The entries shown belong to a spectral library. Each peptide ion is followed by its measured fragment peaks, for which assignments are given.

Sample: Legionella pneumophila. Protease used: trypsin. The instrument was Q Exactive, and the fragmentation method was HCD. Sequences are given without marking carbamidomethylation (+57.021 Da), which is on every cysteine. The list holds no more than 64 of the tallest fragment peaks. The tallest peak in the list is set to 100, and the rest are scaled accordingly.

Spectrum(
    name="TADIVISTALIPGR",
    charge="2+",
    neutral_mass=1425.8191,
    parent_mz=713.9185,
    peakList=[(101.07, 3), (102.06, 3), (103.06, 2), (110.07, 8), (120.08, 16), (123.08, 3), (129.10, 9), (136.08, 13), (143.12, 3), (145.10, 12, "a2"), (166.09, 3), (169.13, 2), (173.09, 14, "b2"), (175.12, 11, "y1"), (185.17, 6, "IV-CO internal"), (187.07, 4, "AD internal"), (187.14, 3), (197.13, 4), (200.14, 3), (201.12, 19, "IS internal"), (202.08, 10), (212.54, 43), (212.55, 6), (213.16, 10, "IV internal"), (214.16, 3), (215.14, 3), (229.12, 12, "DI internal"), (242.15, 7), (270.11, 3, "b3-H2O"), (279.13, 49), (284.20, 3), (288.12, 81, "b3"), (300.16, 4, "ADI internal"), (302.36, 6), (302.37, 30), (312.17, 8, "y3-NH3"), (328.19, 4, "DIV internal"), (329.19, 86, "y3"), (339.17, 2), (373.21, 33, "a4"), (383.19, 9, "b4-H2O"), (383.27, 3), (387.19, 11), (399.22, 4, "ADIV internal"), (401.20, 31, "b4"), (442.28, 28, "y4"), (454.27, 3), (472.28, 10, "a5"), (482.26, 18, "b5-H2O"), (486.29, 4), (500.27, 25, "b5"), (555.36, 27, "y5"), (626.40, 20, "y6"), (633.26, 7), (727.45, 28, "y7"), (732.33, 3), (778.46, 3), (782.37, 3), (814.48, 76, "y8"), (854.46, 7, "b9-H2O"), (927.56, 100, "y9"), (1026.63, 55, "y10"), (1055.55, 3), (1254.74, 9, "y12")]
)
Confidence: 0.99

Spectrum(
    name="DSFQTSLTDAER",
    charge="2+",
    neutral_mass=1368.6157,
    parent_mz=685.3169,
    peakList=[(101.07, 10, "Q immonium"), (110.07, 4), (120.08, 100, "F immonium"), (129.10, 6), (136.08, 4), (165.10, 11), (171.11, 7), (175.07, 6, "a2"), (175.12, 15, "y1"), (198.09, 11), (199.11, 6), (203.07, 10, "b2"), (207.11, 4, "SF-CO internal"), (212.10, 6, "QT-H2O internal"), (213.09, 4), (216.10, 7), (229.15, 5), (230.11, 5, "QT internal"), (235.11, 3, "SF internal"), (244.17, 6), (259.11, 3), (276.13, 27, "FQ internal"), (284.16, 3), (301.19, 7), (304.13, 8), (304.16, 4, "y2"), (329.18, 14), (332.12, 27, "b3-H2O"), (350.13, 6, "b3"), (360.12, 4), (367.16, 8), (367.20, 4), (375.20, 21, "y3"), (478.19, 3, "b4"), (487.30, 4), (490.23, 14, "y4"), (492.74, 5), (501.75, 10, "y9-H2O(2+)"), (536.29, 8), (554.30, 8), (561.23, 3, "b5-H2O"), (566.77, 3), (575.28, 4, "y10-H2O(2+)"), (579.24, 4, "b5"), (584.35, 8), (591.27, 36, "y5"), (615.35, 3), (704.36, 24, "y6"), (728.43, 5), (764.34, 5), (765.34, 5), (791.39, 57, "y7"), (799.47, 8), (874.43, 5, "y8-H2O"), (877.42, 3), (878.42, 4), (892.44, 84, "y8"), (910.50, 5), (927.53, 9), (985.46, 6), (1002.49, 7, "y9-H2O"), (1003.47, 14, "y9-NH3"), (1020.50, 21, "y9"), (1040.61, 7)]
)
Confidence: 0.99

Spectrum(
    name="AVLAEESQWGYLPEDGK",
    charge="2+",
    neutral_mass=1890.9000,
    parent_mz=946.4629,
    peakList=[(120.08, 7), (126.06, 6), (129.10, 5, "y1-H2O"), (136.08, 6, "Y immonium"), (138.06, 7), (143.12, 22, "a2"), (159.09, 7, "W immonium"), (168.07, 4), (171.11, 36, "b2"), (173.09, 5, "AE-CO internal"), (185.13, 6, "LA internal"), (197.13, 4), (201.09, 4, "AE internal"), (204.13, 9, "y2"), (213.47, 5), (227.18, 4), (229.15, 4), (242.15, 16), (270.11, 5), (279.13, 5), (284.20, 16, "b3"), (288.12, 5), (299.17, 5), (300.16, 4), (306.13, 6), (314.17, 5, "LAE internal"), (319.16, 13, "y3"), (330.13, 4, "AEE internal"), (334.12, 5), (338.18, 7), (342.13, 6, "PED internal"), (343.20, 7), (355.23, 6, "b4"), (358.16, 5), (376.17, 5), (417.16, 4, "AEES internal"), (429.27, 4), (440.21, 7), (458.23, 7), (484.28, 4, "b5"), (499.20, 5), (527.25, 10, "y5-H2O"), (531.22, 4, "ESQW internal"), (534.30, 11), (538.76, 5), (545.26, 100, "y5"), (613.32, 5, "b6"), (621.34, 16), (626.29, 6), (644.30, 7), (658.34, 18, "y6"), (683.32, 4), (701.33, 5), (758.37, 4), (821.40, 5, "y7"), (833.42, 28), (878.43, 18, "y8"), (890.44, 52), (1064.51, 13, "y9"), (1076.52, 22), (1191.54, 12), (1279.60, 6, "y11"), (1292.59, 7), (1363.63, 4)]
)
Confidence: 0.99